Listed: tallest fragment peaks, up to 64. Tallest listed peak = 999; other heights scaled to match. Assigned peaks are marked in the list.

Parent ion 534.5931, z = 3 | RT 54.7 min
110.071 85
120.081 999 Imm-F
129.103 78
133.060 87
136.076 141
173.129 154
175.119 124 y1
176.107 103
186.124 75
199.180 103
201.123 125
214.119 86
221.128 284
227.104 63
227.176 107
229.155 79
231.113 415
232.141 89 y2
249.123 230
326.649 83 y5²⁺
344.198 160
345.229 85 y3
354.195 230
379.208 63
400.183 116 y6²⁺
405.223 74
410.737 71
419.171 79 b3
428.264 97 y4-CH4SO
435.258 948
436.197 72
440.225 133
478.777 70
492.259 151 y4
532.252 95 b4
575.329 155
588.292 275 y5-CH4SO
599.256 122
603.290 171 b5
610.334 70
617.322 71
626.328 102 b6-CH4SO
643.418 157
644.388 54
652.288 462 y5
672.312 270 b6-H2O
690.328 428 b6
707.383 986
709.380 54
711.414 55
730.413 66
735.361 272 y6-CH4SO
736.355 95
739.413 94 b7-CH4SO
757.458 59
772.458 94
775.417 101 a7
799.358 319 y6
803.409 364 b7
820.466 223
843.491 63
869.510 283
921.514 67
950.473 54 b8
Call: RM[Oxidation]DLASLFC[Carbamidomethyl]M[Oxidation]IGR
Probability: 99%
Mods: oxidation on M2, carbamidomethylation on C9 and oxidation on M10
Chemical formula: C66H112N20O20S3
Error: +3.2 ppm
Share of listed intensity explained: 42%
Backbone bonds with an ion: 10 of 12
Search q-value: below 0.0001
Species: Scophthalmus maximus
Measured neutral mass: 1600.757 Da
Order not fixed by the main ion series: R1-D3

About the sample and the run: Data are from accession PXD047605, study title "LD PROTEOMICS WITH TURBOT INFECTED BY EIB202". Source organism: Scophthalmus maximus. Sample conditions: material: liver lipid droplets; time: 48 hours post-injection; treatment: PBS injection (control). Digestion was done with trypsin. Instrument: Q Exactive HF (fragmentation by HCD).